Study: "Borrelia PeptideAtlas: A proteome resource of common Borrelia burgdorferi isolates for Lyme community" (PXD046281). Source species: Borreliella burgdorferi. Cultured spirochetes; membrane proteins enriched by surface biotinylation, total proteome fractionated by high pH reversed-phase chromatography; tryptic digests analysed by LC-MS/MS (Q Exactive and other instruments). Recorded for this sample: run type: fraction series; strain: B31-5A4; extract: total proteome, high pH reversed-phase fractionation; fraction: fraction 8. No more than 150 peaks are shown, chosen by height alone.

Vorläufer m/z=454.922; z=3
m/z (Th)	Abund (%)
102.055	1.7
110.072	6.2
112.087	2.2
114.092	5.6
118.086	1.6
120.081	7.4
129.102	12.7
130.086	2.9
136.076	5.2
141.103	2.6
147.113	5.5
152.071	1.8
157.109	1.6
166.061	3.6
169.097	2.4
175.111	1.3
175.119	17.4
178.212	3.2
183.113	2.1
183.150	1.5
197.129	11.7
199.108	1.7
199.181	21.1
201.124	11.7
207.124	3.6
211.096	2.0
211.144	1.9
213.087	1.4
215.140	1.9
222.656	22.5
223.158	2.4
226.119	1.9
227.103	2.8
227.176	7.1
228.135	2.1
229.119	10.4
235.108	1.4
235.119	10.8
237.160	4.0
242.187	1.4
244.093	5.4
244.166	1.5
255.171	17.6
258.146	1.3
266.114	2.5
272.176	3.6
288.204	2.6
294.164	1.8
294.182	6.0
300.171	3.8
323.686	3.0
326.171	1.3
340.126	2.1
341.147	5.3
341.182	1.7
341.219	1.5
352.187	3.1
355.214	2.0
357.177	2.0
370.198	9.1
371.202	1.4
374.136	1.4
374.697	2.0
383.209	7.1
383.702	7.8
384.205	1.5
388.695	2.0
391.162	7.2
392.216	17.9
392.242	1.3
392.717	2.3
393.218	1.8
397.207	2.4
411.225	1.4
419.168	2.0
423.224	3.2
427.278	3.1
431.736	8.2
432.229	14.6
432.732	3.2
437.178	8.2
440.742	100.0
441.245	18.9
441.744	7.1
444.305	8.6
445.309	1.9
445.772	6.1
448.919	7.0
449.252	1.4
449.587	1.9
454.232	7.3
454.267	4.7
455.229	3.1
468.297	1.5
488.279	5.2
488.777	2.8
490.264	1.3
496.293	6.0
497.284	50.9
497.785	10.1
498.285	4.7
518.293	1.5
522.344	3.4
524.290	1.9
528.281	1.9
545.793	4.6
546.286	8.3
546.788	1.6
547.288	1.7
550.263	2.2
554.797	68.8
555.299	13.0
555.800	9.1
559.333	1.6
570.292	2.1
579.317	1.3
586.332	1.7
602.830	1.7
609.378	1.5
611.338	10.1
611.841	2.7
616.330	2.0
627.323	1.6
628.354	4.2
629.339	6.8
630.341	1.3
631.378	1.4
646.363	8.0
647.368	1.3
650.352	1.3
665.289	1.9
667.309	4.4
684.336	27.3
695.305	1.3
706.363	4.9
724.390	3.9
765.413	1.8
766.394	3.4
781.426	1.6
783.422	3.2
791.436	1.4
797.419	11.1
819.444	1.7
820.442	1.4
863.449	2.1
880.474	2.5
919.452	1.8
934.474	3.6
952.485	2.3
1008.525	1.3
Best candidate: [+42.0106]-IVN[+0.9840]IYNKLETI (highly likely)
Precursor neutral mass: 1361.744 Da | Stretches of unproven order: I1-V2, Y5-T10
Ion assignments: imm. E = 102.055, y1-H2O = 114.092, imm. Y = 136.076, int N[+0.9840]I-CO = 201.124, y2-H2O = 215.140, a2 = 227.176, int N[+0.9840]I = 229.119, b2-H2O = 237.160, int KL = 242.187, b2 = 255.171, b3-H2O = 352.187, b3 = 370.198, b3 isotope = 371.202, y7-H2O 2+ = 431.736, y7-NH3 2+ = 432.229, y7-NH3 2+ isotope = 432.732, y7 2+ = 440.742, y7 2+ isotope = 441.245, y7 2+ 2nd isotope = 441.744, precursor-H2O 3+ = 448.919, precursor-H2O 3+ isotope = 449.252, precursor-H2O 3+ 2nd isotope = 449.587, y8-H2O 2+ = 488.279, y8-H2O 2+ isotope = 488.777, y8 2+ = 497.284, y8 2+ isotope = 497.785, y8 2+ 2nd isotope = 498.285, y9-H2O 2+ = 545.793, y9-NH3 2+ = 546.286, y9-NH3 2+ isotope = 546.788, y9-NH3 2+ 2nd isotope = 547.288, y9 2+ = 554.797, y9 2+ isotope = 555.299, y9 2+ 2nd isotope = 555.800, b10 2+ = 616.330, y7-NH3 = 863.449, y7 = 880.474